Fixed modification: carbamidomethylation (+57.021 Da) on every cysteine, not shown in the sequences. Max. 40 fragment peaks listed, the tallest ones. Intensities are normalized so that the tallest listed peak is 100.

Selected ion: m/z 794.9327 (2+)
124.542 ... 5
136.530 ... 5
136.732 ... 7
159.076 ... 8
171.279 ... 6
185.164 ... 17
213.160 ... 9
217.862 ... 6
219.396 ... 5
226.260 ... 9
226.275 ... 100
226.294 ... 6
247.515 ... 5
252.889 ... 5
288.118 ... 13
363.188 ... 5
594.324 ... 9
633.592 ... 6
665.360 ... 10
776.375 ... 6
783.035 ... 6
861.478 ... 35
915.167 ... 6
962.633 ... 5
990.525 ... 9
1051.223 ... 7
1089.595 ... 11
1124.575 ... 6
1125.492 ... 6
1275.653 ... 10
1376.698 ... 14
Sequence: VLTGEVEPVAGTVW[Trp->Kynurenin]K, probability 85% or none of these, probability 15%
PTMs: oxidation to kynurenine on W14 | Molecular formula: C72H117N17O23 | Calculated mass: 1587.8508 Da | Backbone bonds with an ion: 7 of 14 | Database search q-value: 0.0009 | Species: Chlamydomonas reinhardtii | Measured neutral mass: 1587.851 Da | Residues the ladder does not order: V1-L2, G4-E5, P8-V9, G11-K15
Fragment ions:
- 594.324: y5
- 665.360: y6
- 861.478: y8
- 990.525: y9
- 1089.595: y10
- 1275.653: y12
- 1376.698: y13
- 213.160: b2
- 185.164: a2
- 288.118: int(TGE)

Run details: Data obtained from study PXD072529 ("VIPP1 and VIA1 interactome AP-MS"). The study covers Synechocystis sp. PCC 6803 and Chlamydomonas reinhardtii. Sample details: extract: co-immunoprecipitation eluate, in-gel trypsin digest. The protease here was trypsin. Which fragmentation method? HCD.